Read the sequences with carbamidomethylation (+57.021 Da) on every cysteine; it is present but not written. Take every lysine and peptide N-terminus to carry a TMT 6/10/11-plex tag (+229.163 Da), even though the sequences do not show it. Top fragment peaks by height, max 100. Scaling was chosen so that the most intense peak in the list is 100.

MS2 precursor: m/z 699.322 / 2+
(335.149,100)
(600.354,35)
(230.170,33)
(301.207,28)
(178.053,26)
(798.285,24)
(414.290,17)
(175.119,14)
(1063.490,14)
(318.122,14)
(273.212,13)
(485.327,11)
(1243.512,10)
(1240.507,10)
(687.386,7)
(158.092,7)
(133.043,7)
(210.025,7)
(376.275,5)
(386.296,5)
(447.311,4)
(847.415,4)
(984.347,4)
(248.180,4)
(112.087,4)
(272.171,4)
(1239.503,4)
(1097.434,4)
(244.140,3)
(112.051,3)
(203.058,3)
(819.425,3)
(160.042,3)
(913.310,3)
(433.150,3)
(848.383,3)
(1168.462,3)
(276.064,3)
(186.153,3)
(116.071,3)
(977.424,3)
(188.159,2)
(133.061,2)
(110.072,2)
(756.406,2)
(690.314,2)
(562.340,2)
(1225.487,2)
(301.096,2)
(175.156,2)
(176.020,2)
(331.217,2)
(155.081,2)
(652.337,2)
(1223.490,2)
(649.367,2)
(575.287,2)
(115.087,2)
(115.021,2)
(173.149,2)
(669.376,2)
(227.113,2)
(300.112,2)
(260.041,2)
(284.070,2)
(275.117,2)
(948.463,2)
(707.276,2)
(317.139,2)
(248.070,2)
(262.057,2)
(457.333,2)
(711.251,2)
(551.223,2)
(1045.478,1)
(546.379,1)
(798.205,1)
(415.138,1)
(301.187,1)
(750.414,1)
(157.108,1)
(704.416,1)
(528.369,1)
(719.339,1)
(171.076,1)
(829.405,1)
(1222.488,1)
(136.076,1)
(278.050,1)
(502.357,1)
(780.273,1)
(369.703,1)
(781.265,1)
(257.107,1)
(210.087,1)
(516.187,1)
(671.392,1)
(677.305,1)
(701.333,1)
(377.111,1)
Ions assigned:
112.087: imm. R-17
133.043: imm. C(cam)
157.108: y1-18
158.092: y1-17
175.119: y1
230.170: whole tag
248.070: internal SC
273.212: a1
276.064: internal DC
301.207: b1
317.139: y2-18
318.122: y2-17
335.149: y2
377.111: internal CTD
386.296: a2
414.290: b2
433.150: y3-17
457.333: a3
485.327: b3
551.223: y4
600.354: b4
669.376: b5-18
687.386: b5
690.314: precursor-18^2+
711.251: y5
780.273: y6-18
781.265: y6-17
798.285: y6
819.425: a6
829.405: b6-18
847.415: b6
913.310: y7
948.463: b7
984.347: y8
1045.478: b8-18
1063.490: b8
1097.434: y9
Sequences that fit:
* ALADSCTDCR, probability 99%
Formula: C51[13C]4H93N16[15N]O21S2; Theoretical neutral mass: 1396.6278 Da; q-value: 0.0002; Observed mass: 1396.629 Da; Order taken from the database: none

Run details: Enzymatic digestion was performed using trypsin.